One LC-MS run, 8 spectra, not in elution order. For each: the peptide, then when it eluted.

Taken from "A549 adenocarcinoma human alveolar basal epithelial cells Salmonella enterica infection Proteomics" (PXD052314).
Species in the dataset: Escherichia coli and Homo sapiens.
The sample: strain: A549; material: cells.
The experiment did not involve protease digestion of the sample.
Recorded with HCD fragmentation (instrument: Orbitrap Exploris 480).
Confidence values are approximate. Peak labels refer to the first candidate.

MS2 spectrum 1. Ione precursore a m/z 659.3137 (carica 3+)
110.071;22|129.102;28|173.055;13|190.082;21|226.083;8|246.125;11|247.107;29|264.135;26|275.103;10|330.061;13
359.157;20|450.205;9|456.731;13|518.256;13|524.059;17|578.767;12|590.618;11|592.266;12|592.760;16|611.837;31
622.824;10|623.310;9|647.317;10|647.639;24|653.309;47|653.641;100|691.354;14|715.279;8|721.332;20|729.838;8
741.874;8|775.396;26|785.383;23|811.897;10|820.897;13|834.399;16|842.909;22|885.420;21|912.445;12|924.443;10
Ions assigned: 190.082 is y2 +NG, 518.256 is y5 +KAE, 775.396 is y8 +GTV, 912.445 is y9 +H, 456.731 is y9(2+), 622.824 is y12(2+) +GKF, 691.354 is y13(2+) +H, 741.874 is y14(2+) +T, 785.383 is y15(2+) +S, 842.909 is y16(2+) +D, 924.443 is y17(2+) +Y, 729.838 is b13(2+), 173.055 is y2-NH3, 834.399 is y16-NH3(2+), 275.103 is b2-NH3, 715.279 is b6-NH3, 450.205 is b8-H2O(2+), 592.266 is b10-H2O(2+), 592.760 is b10-NH3(2+), 721.332 is b13-NH3(2+), 820.897 is b15-NH3(2+), 885.420 is b16-NH3(2+), 264.135 is a2, 653.309 is precursor-H2O(3+), 653.641 is precursor-NH3(3+), 110.071 is imm(H)
Best match: QYDSTHGKFHGTVKAENG
ID confidence: very high, 99%
tR = 17.0 min

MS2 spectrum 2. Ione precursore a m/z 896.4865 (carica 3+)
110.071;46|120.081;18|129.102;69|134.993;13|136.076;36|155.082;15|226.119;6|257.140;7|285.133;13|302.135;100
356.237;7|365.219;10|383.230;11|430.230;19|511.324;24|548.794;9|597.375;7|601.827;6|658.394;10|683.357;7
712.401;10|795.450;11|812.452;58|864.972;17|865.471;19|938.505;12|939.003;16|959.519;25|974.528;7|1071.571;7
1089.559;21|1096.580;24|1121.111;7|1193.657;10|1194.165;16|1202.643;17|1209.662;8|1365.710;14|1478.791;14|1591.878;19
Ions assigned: 302.135 is y3 +PGE, 430.230 is y4 +K, 812.452 is y8, 959.519 is y9 +F, 1096.580 is y10 +H, 548.794 is y10(2+), 1209.662 is y11 +I, 597.375 is b5, 712.401 is b6 +D, 974.528 is b8 +YV, 1089.559 is b9 +D, 1202.643 is b10 +L, 601.827 is b10(2+), 1365.710 is b11 +Y, 683.357 is b11(2+), 1478.791 is b12 +L, 1591.878 is b13 +I, 864.972 is b14(2+) +H, 938.505 is b15(2+) +F, 1193.657 is b20(2+), 226.119 is b2-NH3, 1071.571 is b18-NH3(2+), 1121.111 is b19-NH3(2+), 155.082 is int. PG, 257.140 is int. HF-CO, 285.133 is int. HF, 383.230 is int. PVSV, 511.324 is int. PVSVK, 110.071 is imm(H), 120.081 is imm(F), 136.076 is imm(Y), 865.471 is b14(2+) M+1, 939.003 is b15(2+) M+1, 1194.165 is b20(2+) M+1
Best match: KNLQLDYVDLYLIHFPVSVKPGE
ID confidence: very high, 99%
tR = 89.1 min

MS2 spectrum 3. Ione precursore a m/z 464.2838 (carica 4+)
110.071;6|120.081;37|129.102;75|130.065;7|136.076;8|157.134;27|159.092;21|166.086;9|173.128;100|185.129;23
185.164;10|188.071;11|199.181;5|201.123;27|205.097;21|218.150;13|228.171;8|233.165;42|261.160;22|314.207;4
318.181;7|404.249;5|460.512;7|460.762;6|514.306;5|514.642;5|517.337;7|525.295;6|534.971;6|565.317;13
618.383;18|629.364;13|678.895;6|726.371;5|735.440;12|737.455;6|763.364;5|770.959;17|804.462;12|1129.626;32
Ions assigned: 404.249 is y3 +KEK, 517.337 is y4 +L, 618.383 is y5 +T, 804.462 is y6 +W, 1129.626 is y9 +PEV, 565.317 is y9(2+), 629.364 is y10(2+) +K, 678.895 is y11(2+) +V, 735.440 is y12(2+) +L, 770.959 is y13(2+) +A, 514.306 is y13(3+), 201.123 is b2 +SL, 314.207 is b3 +L, 129.102 is y1-H2O, 173.128 is a2, 157.134 is int. LA-CO, 185.129 is int. LA, 228.171 is int. VK, 159.092 is imm(W), 514.642 is y13(3+) M+1
Best match: SLLALVKPEVWTLKEK
ID confidence: very high, 99%
tR = 72.0 min

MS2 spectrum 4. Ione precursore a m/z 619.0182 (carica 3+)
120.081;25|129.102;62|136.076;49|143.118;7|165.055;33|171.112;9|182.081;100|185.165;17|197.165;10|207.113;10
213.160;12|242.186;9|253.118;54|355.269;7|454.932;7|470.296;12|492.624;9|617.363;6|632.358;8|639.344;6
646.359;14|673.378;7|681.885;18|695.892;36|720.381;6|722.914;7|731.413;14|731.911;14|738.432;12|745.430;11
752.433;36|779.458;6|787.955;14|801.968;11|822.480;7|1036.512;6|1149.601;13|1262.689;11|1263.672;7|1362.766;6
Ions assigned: 182.081 is y1 +Y, 253.118 is y2 +A, 242.186 is b2 +KL, 355.269 is b3 +L, 470.296 is b4 +D, 617.363 is b5 +F, 720.381 is b6 +C, 646.359 is b11(2+), 695.892 is b12(2+) +V, 752.433 is b13(2+) +L, 801.968 is b14(2+) +V, 143.118 is int. VA-CO, 171.112 is int. VA, 185.165 is int. IV-CO, 213.160 is int. IV, 120.081 is imm(F), 136.076 is imm(Y)
Best match: KLLDFCKSKDIVLVAY
ID confidence: very high, 99%
tR = 70.8 min

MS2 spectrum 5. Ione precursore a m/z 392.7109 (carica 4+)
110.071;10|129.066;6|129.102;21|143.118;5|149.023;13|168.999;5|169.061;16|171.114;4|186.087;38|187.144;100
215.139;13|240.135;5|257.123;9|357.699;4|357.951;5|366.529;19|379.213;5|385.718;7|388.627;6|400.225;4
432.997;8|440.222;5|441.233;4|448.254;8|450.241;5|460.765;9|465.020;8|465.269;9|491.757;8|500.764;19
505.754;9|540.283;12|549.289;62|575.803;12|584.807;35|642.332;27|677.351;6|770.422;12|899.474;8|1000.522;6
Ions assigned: 448.254 is y4, 642.332 is y6 +GH, 770.422 is y7 +K, 385.718 is y7(2+), 899.474 is y8 +E, 450.241 is y8(2+), 1000.522 is y9 +T, 500.764 is y9(2+), 549.289 is y10(2+) +P, 366.529 is y10(3+), 584.807 is y11(2+) +A, 677.351 is y13(2+) +GQ, 215.139 is b2 +TI, 400.225 is b4 +GQ, 441.233 is y8-H2O(2+), 491.757 is y9-H2O(2+), 540.283 is y10-H2O(2+), 575.803 is y11-H2O(2+), 187.144 is a2, 143.118 is int. IG-CO, 171.114 is int. IG, 186.087 is int. GQ, 110.071 is imm(H)
Best match: TIGQAPTEKGHTRTA
ID confidence: very high, 99%
tR = 14.8 min

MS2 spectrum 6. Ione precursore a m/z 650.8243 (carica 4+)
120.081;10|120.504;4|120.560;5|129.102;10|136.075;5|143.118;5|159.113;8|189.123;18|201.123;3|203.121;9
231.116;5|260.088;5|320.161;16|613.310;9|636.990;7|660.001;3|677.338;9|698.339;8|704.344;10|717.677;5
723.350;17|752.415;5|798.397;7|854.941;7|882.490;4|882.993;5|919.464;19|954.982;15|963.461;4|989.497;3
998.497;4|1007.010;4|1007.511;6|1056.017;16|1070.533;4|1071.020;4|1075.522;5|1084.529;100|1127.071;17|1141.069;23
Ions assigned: 189.123 is y2 +VA, 320.161 is y3 +M, 989.497 is y18(2+), 660.001 is y18(3+), 677.338 is b11(2+), 798.397 is b13(2+) +EI, 854.941 is b14(2+) +L, 919.464 is b15(2+) +E, 613.310 is b15(3+), 954.982 is b16(2+) +A, 636.990 is b16(3+), 998.497 is b17(2+) +S, 1056.017 is b18(2+) +D, 704.344 is b18(3+), 1084.529 is b19(2+) +G, 723.350 is b19(3+), 1141.069 is b20(2+) +I, 1075.522 is b19-H2O(2+), 203.121 is int. MV-CO, 231.116 is int. MV, 260.088 is int. SDG, 120.081 is imm(F)
Best match: IENHEGVRRFDEILEASDGIMVA
ID confidence: very high, 99%
tR = 71.1 min

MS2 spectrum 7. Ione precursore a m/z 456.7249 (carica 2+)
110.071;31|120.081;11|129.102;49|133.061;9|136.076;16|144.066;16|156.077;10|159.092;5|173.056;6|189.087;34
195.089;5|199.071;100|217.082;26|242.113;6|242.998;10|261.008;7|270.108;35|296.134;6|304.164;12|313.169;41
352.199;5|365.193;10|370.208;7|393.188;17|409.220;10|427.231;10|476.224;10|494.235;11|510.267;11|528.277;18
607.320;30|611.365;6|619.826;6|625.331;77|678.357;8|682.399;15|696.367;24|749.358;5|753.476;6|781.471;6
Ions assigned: 370.208 is y3 +HTL, 427.231 is y4 +G, 528.277 is y5 +T, 625.331 is y6 +P, 313.169 is y6(2+), 696.367 is y7 +A, 217.082 is b2 +DT, 352.199 is y3-H2O, 409.220 is y4-H2O, 510.267 is y5-H2O, 607.320 is y6-H2O, 304.164 is y6-H2O(2+), 678.357 is y7-H2O, 199.071 is b2-H2O, 270.108 is b3-H2O, 189.087 is a2, 195.089 is int. GH, 296.134 is int. TGH, 393.188 is int. PTGH, 494.235 is int. PTGHT, 110.071 is imm(H)
Best match: DTAPTGHTL
ID confidence: very high, 99%
tR = 24.2 min

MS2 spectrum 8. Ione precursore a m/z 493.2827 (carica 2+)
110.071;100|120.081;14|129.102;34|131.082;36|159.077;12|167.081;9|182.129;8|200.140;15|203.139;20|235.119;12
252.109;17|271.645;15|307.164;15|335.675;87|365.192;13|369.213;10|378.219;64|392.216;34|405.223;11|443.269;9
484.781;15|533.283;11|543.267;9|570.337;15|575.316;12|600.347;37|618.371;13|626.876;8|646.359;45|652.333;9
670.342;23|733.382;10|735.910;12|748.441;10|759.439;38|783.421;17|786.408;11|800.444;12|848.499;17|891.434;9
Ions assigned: 203.139 is y2 +LA, 848.499 is y9, 235.119 is b2 +HP, 405.223 is b4 +AV, 271.645 is b5(2+) +H, 307.164 is b6(2+) +A, 670.342 is b7 +G, 335.675 is b7(2+), 783.421 is b8 +I, 392.216 is b8(2+), 652.333 is b7-H2O, 365.192 is int. VHAG, 533.283 is int. PAVHAG, 110.071 is imm(H)
Best match: HPAVHAGILA
ID confidence: very high, 99%
tR = 32.9 min